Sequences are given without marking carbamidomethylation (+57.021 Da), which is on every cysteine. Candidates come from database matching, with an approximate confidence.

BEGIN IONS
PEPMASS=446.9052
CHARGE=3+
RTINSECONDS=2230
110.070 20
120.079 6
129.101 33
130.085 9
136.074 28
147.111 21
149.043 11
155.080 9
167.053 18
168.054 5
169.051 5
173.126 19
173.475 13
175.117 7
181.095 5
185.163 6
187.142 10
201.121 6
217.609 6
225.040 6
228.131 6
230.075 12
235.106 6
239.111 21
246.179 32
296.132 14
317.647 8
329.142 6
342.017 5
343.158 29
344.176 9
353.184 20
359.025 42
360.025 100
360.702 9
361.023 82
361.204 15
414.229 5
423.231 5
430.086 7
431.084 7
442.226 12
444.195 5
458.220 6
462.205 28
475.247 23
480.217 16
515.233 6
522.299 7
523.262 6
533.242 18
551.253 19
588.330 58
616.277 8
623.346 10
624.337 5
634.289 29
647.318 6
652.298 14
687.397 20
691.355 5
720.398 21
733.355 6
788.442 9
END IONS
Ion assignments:
147.11,y1
246.18,y2
361.20,y3
475.25,y4
588.33,y5
687.40,y6
788.44,y7
239.11,b2
296.13,b3
480.22,b5
551.25,b6
652.30,b7
129.10,y1-H2O
130.09,y1-NH3
344.18,y3-NH3
458.22,y4-NH3
462.21,b5-H2O
533.24,b6-H2O
634.29,b7-H2O
317.65,b7-H2O++
733.36,b8-H2O
329.14,internal-NDV
343.16,internal-LND
442.23,internal-VLND
110.07,immonium H
Peptide candidates: {"HTGPSATVLNDVK": 0.99}
Mods: none | Chemical formula: C57H95N17O20 | Calculated mass: 1337.6939 Da | Precursor mass error: -0.1 ppm | Matched intensity: 47% | From protein: Protein disulfide-isomerase (H4Q32_005533, A0ABQ8N100) | Location: 172-184 | Organism: Labeo rohita | Residues whose order the peaks leave open: H1-T2, P4-S5

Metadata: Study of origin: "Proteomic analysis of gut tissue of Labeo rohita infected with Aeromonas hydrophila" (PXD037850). The origin of the sample is Labeo rohita. Recorded for this sample: material: intestine tissue; treatment: vehicle (PBS injection); time: 48 hours post infection. Enzyme used for proteolysis: trypsin. Which instrument and fragmentation? Orbitrap Fusion and HCD.